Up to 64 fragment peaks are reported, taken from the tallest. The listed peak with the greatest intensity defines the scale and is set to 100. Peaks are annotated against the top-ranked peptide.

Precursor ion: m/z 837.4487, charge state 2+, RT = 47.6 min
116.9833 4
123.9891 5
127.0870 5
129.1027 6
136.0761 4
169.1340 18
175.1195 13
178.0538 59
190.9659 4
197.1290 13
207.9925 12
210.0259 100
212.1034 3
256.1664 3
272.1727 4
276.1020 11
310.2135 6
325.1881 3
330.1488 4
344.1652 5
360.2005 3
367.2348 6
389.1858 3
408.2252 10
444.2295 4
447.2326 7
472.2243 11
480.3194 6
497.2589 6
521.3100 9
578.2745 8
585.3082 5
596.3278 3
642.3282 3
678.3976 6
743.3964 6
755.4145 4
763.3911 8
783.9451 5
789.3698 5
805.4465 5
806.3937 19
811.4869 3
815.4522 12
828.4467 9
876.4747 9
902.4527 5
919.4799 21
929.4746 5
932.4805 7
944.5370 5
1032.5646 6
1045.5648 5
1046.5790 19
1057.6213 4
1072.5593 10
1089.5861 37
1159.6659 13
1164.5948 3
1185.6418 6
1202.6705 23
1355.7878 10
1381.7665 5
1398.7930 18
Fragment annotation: y1 = 175.1195, b3-CH4SO = 212.1034, b3 = 276.1020, int PVL = 310.2135, int M(+15.99)PV = 344.1652, int PVLG = 367.2348, b5-CH4SO = 408.2252, a5 = 444.2295, y4 = 447.2326, b5 = 472.2243, int PVLGI = 480.3194, b6-CH4SO = 521.3100, y5 = 578.2745, b6 = 585.3082, b7 = 642.3282, b8 = 755.4145, y7-NH3 = 789.3698, p-CH4SO^2+ = 805.4465, y7 = 806.3937, p-H2O^2+ = 828.4467, y8-NH3 = 902.4527, y8 = 919.4799, y9 = 1032.5646, y10-NH3 = 1072.5593, y10 = 1089.5861, y11-NH3 = 1185.6418, y11 = 1202.6705, y13-NH3 = 1381.7665, y13 = 1398.7930
Peptide call: AGM(+15.99)PVLGIIGK(+43.01)MGNTR
Estimated confidence: 0.85
Could also be: n/a
Intensity explained: 42%
Bond coverage: 9 of 15
Protein: Nitrite oxidoreductase, alpha subunit (nxrA, A0A0S4KRS1)
Residues: 226-241
Species: Candidatus Nitrospira
Neutral mass: 1672.883 Da
Order not fixed by the main ion series: A1-M3, P4-V5, G10-K11, G13-T15

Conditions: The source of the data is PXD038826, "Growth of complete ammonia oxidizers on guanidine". Material from Candidatus Nitrospira inopinata was analysed. The protease used was trypsin. The spectra come from Q Exactive HF, and fragmentation was by HCD.